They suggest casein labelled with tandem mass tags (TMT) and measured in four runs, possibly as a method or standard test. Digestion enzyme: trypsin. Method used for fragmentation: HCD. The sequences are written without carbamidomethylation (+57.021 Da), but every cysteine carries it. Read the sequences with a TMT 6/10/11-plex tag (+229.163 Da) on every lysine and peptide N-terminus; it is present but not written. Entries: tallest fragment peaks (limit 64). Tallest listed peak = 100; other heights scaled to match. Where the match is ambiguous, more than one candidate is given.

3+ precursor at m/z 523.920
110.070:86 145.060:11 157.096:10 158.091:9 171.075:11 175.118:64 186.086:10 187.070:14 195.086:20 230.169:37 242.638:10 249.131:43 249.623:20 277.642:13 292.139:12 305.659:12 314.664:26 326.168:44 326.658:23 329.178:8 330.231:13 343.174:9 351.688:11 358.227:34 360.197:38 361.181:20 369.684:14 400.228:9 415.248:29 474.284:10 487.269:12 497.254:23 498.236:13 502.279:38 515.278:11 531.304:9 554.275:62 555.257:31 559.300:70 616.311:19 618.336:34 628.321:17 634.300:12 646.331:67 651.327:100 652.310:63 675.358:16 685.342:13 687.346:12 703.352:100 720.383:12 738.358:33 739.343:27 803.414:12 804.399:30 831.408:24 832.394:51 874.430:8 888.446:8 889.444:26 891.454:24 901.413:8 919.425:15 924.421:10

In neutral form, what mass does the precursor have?
In daltons, 1568.738, from (m/z − 1.00728) × 3.

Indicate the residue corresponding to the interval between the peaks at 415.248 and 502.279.
Delta = 87.031; match: serine (S) (residue mass 87.032).

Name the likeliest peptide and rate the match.
QGSGSGQ(+0.98)SPGHGQR (98%)

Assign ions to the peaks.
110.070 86 Imm-H
145.060 11 int. GS
157.096 10 unassigned
158.091 9 y1-NH3
171.075 11 unassigned
175.118 64 y1
186.086 10 int. GQ
187.070 14 int. GQ(+0.98)
195.086 20 int. GH
230.169 37 intact tag
242.638 10 unassigned
249.131 43 y4²⁺
249.623 20 unassigned
277.642 13 y5²⁺
292.139 12 int. PGH
305.659 12 unassigned
314.664 26 unassigned
326.168 44 y6²⁺
326.658 23 unassigned
329.178 8 unassigned
330.231 13 a1
343.174 9 y3-NH3
351.688 11 unassigned
358.227 34 b1
360.197 38 y3
361.181 20 unassigned
369.684 14 y7²⁺
400.228 9 unassigned
415.248 29 b2
474.284 10 a3
487.269 12 unassigned
497.254 23 y4
498.236 13 unassigned
502.279 38 b3
515.278 11 unassigned
531.304 9 a4
554.275 62 y5
555.257 31 unassigned
559.300 70 b4
616.311 19 unassigned
618.336 34 a5
628.321 17 b5-H2O
634.300 12 unassigned
646.331 67 b5
651.327 100 y6
652.310 63 unassigned
675.358 16 a6
685.342 13 b6-H2O
687.346 12 unassigned
703.352 100 b6
720.383 12 unassigned
738.358 33 y7
739.343 27 unassigned
803.414 12 unassigned
804.399 30 a7
831.408 24 unassigned
832.394 51 b7
874.430 8 unassigned
888.446 8 unassigned
889.444 26 unassigned
891.454 24 unassigned
901.413 8 b8-H2O
919.425 15 b8
924.421 10 y9